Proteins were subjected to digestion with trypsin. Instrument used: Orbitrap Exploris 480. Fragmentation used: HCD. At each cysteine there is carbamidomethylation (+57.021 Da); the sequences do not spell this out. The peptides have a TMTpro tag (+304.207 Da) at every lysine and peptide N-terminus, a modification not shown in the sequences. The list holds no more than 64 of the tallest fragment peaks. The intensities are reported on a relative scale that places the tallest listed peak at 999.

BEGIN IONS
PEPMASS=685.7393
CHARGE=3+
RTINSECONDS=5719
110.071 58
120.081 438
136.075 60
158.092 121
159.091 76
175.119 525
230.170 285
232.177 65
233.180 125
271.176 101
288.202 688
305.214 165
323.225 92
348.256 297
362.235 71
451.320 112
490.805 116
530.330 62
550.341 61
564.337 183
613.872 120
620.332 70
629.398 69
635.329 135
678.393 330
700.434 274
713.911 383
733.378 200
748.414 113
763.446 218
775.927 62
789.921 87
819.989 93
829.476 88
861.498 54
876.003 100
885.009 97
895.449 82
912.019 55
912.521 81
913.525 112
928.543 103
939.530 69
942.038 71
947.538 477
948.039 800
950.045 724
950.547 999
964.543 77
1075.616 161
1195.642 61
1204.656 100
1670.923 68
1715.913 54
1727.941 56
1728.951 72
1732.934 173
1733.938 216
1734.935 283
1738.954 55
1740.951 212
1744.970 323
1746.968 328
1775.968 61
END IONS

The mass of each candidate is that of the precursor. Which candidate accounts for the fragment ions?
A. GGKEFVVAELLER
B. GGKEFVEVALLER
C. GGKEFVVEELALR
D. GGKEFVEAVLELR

Best fit: D

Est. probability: 99%
Fragment annotation:
120.081,immonium F
158.092,y1-NH3
175.119,y1
271.176,y2-NH3
288.202,y2
305.214,tag ion
362.235,b1
490.805,b4++
530.330,y4
564.337,b5++
613.872,b6++
629.398,y5
678.393,b7++
700.434,y6
713.911,b8++
763.446,b9++
819.989,b10++
829.476,y7
876.003,b11-NH3++
928.543,y8
1075.616,y9
1204.656,y10